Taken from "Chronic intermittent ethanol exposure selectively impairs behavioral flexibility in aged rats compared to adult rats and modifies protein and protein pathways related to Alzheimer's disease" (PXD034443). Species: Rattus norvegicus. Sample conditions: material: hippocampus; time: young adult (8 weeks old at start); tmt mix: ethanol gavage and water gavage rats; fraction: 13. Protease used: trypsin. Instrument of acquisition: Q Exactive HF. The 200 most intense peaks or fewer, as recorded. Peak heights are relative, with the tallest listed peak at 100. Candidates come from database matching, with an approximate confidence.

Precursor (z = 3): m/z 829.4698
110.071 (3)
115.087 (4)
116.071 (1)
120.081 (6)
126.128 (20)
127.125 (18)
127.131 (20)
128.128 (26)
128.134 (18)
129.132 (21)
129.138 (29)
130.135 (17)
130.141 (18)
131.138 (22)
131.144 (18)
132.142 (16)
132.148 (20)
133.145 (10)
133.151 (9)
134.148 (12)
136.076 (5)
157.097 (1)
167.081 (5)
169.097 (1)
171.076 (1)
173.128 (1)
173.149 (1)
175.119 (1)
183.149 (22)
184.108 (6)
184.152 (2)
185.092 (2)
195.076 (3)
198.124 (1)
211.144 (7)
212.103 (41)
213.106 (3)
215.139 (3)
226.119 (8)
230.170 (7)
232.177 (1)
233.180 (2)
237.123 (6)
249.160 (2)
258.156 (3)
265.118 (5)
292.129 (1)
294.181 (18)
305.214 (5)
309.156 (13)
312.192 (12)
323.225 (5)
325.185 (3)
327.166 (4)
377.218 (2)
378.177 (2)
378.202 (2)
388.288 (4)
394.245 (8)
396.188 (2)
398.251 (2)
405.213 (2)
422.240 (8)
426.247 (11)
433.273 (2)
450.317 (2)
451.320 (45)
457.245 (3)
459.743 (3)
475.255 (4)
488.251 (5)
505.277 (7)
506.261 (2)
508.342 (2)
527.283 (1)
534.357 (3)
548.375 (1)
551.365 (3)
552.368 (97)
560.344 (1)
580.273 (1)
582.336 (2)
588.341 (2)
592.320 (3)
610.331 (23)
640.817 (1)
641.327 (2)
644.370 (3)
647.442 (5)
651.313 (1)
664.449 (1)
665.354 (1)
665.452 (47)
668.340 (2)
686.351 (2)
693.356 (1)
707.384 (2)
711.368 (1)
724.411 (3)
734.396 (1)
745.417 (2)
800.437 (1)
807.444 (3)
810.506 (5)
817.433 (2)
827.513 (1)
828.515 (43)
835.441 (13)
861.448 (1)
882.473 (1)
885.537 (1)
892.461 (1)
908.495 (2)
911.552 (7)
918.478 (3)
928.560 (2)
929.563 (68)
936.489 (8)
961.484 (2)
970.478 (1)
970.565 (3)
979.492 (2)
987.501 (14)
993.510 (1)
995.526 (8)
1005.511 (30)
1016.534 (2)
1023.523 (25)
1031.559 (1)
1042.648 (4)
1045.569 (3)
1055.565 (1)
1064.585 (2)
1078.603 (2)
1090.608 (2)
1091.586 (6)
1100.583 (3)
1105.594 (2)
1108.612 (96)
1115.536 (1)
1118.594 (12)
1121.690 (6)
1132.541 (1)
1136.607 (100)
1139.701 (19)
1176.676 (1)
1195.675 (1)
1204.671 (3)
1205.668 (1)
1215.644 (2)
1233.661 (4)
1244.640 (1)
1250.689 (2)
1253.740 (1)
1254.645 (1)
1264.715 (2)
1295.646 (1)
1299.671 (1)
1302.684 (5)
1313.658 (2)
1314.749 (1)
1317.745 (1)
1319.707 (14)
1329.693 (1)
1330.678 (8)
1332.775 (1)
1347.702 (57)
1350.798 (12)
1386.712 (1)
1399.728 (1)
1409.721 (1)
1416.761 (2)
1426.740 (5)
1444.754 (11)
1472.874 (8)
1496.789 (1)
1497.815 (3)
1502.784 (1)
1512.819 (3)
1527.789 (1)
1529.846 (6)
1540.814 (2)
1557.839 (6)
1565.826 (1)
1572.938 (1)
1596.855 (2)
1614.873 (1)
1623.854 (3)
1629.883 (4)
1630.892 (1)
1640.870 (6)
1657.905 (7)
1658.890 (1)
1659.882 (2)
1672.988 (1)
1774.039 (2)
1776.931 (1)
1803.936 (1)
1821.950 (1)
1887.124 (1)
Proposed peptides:
1. RTPAPSPQTSIPNPITYLTK(tmtpro) (very high, 99%)
Modified residues: a TMTpro tag on K20 | Molecular formula: C106[13C]7H185N27[15N]2O33 | Calculated monoisotopic mass: 2485.3865 Da | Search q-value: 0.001 | Observed mass: 2485.388 Da | Order taken from the database: R1-T2, P3-A4, P5-S6, T16-Y17
Assignments:
  1136.607 b11
  552.368 y2
  1108.612 a11
  929.563 y5
  1347.702 b13
  665.452 y3
  451.320 y1
  212.103 int(PN)
  1005.511 b10-H2O
  129.138 reporter
  128.128 reporter
  1023.523 b10
  610.331 b6
  131.138 reporter
  183.149 int(IP-CO)
  129.132 reporter
  127.131 reporter
  132.148 reporter
  126.128 reporter
  1139.701 y7
  128.134 reporter
  127.125 reporter
  294.181 int(PIT-H2O)
  131.144 reporter
  130.141 reporter
  130.135 reporter
  132.142 reporter
  1319.707 a13
  835.441 b8
  309.156 int(PNP)
  134.148 reporter
  312.192 int(PIT)
  1350.798 y9
  1118.594 b11-H2O
  1444.754 b14
  426.247 b4
  133.145 reporter
  133.151 reporter
  936.489 b9
  422.240 int(IPNP)
  1330.678 b13-NH3
  226.119 int(PQ)
  995.526 a10
  911.552 y5-H2O
  211.144 int(IP)
  1121.690 y7-H2O
  1640.870 b16-H2O
  237.123 int(TY-CO)
  1557.839 b15
  184.108 int(PN-CO)
  1529.846 a15
  136.076 Y immonium
  167.081 int(PS-H2O)
  305.214 intact tag
  1426.740 b14-H2O
  265.118 int(TY)
  647.442 y3-H2O
  810.506 y4-H2O
  1233.661 b12
  1042.648 y6
  327.166 int(PQT)
  475.255 int(PITY)
  258.156 b2
  215.139 int(IT)
  918.478 b9-H2O
  534.357 y2-H2O
  592.320 b6-H2O
  459.743 b9-H2O²⁺
  807.444 a8
  325.185 int(IPN)
  213.106 int(PN) iso1
  1215.644 b12-H2O
  1540.814 b15-NH3
  588.341 int(PITYL)
  398.251 a4
  185.092 int(PS)
  582.336 a6
  378.202 int(ITY)
  184.152 int(IP-CO) iso1
  1416.761 a14
  686.351 int(PNPITY)
  707.384 b7
  908.495 a9
  817.433 b8-H2O
  1821.950 b17
  1803.936 b17-H2O
  1253.740 y8
  198.124 int(PQ-CO)
  665.354 b13-H2O²⁺
  1332.775 y9-H2O
  1205.668 a12
  169.097 int(PA)
  527.283 int(PQTSI)
  157.097 int(PS-CO)
  1329.693 b13-H2O